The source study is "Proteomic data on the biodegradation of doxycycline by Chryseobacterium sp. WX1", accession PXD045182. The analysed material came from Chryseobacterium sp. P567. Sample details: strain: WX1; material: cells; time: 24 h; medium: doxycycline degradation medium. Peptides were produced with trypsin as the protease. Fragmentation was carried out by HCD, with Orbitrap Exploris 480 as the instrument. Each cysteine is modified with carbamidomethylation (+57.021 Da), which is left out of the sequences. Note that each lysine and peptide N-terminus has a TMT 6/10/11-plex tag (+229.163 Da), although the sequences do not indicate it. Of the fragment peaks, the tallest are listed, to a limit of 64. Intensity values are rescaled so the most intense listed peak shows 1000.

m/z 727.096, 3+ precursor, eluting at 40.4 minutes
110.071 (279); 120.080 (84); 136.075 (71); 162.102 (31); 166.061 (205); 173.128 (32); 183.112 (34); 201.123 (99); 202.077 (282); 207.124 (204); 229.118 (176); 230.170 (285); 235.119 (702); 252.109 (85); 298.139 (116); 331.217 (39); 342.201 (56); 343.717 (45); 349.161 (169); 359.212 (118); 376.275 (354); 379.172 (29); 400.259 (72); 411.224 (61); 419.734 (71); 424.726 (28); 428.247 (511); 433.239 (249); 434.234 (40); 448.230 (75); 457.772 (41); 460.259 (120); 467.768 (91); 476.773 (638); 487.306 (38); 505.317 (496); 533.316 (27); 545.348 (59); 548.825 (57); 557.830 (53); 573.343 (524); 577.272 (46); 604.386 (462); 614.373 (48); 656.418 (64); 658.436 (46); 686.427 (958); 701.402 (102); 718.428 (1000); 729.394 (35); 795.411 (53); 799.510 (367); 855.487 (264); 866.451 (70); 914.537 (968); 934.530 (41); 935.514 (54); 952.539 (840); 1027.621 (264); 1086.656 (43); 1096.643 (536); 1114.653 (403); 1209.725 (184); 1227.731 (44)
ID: ETLIIDLSIPHNVEK (near certain, 99%)
Modified residues: only the fixed ones | Molecular formula: C93[13C]8H169N21[15N]2O29 | Monoisotopic mass: 2178.2666 Da | Matched intensity: 87% | Backbone bonds with an ion: 14 of 14 | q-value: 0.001 | Source protein: Glutamyl-tRNA reductase (hemA, A0A411DRM1) | Location: 274-288
Interpreted peaks: 718.428 (y4), 914.537 (b6), 686.427 (b4), 952.539 (y6), 235.119 (int(PH)), 476.773 (y6++), 1096.643 (b8-H2O), 573.343 (b3), 428.247 (y5++), 505.317 (y2), 604.386 (y3), 1114.653 (b8), 799.510 (b5), 376.275 (y1), 230.170 (intact tag), 110.071 (immonium H), 855.487 (y5), 1027.621 (b7), 207.124 (int(PH-CO)), 1209.725 (b9-H2O), 229.118 (int(ID)), 349.161 (int(PHN)), 460.259 (b2), 359.212 (b1), 701.402 (y4-NH3), 201.123 (int(LS)), 467.768 (y6-H2O++), 252.109 (int(HN)), 448.230 (int(PHNV)), 419.734 (y5-NH3++), 545.348 (a3), 342.201 (int(IID)), 935.514 (y6-NH3), 658.436 (a4), 577.272 (int(PHNVE)), 1227.731 (b9), 1086.656 (a8), 934.530 (y6-H2O), 331.217 (a1), 487.306 (y2-H2O), 183.112 (int(LS-H2O)), 173.128 (int(LS-CO)), 533.316 (y7++)